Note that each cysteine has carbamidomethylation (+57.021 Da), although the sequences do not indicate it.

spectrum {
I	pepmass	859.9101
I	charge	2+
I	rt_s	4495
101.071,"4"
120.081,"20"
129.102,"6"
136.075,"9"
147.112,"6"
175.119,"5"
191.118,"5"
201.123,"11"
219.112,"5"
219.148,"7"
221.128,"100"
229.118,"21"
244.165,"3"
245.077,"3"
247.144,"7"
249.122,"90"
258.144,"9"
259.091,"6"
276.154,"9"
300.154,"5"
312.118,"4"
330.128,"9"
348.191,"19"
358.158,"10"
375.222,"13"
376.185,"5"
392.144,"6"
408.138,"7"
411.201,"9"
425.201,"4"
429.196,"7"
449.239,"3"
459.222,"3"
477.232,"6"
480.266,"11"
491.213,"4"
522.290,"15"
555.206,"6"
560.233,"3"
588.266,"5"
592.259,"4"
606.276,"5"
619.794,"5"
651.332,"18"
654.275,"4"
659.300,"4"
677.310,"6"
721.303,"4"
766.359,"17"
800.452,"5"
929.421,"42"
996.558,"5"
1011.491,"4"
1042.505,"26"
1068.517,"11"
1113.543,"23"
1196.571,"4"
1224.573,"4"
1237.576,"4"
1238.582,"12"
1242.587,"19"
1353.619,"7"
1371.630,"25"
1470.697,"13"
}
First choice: TFVEEAIYDEFVEK
Conf.: 99%
Modified residues: none | Monoisotopic mass: 1717.8087 Da | Error: -1.8 ppm | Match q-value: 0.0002 | From protein: Aldehyde dehydrogenase, mitochondrial-like (LOC116289167, A0A6P8H691) | Stretches of unproven order: T1-F2
Peak assignments: 120.08 [immonium F] | 129.10 [y1-H2O] | 136.08 [immonium Y] | 147.11 [y1] | 201.12 [internal-VE-CO] | 219.15 [internal-FV-CO] | 221.13 [a2] | 229.12 [internal-VE] | 245.08 [internal-DE] | 247.14 [internal-FV] | 249.12 [b2] | 258.14 [y2-H2O] | 259.09 [internal-EE] | 276.15 [y2] | 312.12 [internal-EEA-H2O] | 330.13 [internal-EEA] | 348.19 [b3] | 358.16 [internal-VEE] | 375.22 [y3] | 376.19 [internal-FVE] | 392.14 [internal-DEF] | 408.14 [internal-YDE] | 429.20 [internal-VEEA] | 449.24 [a4] | 459.22 [b4-H2O] | 477.23 [b4] | 491.21 [internal-DEFV] | 522.29 [y4] | 555.21 [internal-YDEF] | 588.27 [b5-H2O] | 606.28 [b5] | 651.33 [y5] | 659.30 [b6-H2O] | 677.31 [b6] | 766.36 [y6] | 929.42 [y7] | 1042.51 [y8] | 1113.54 [y9] | 1224.57 [y10-H2O] | 1242.59 [y10] | 1353.62 [y11-H2O] | 1371.63 [y11] | 1470.70 [y12]

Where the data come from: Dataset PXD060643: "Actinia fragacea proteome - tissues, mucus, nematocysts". This sample is of Actinia fragacea origin. Conditions of this sample: material: nematocysts; extract: SDT buffer protein extract, trypsin digest. Protease for the digest: trypsin. The instrument in this experiment was Q Exactive HF.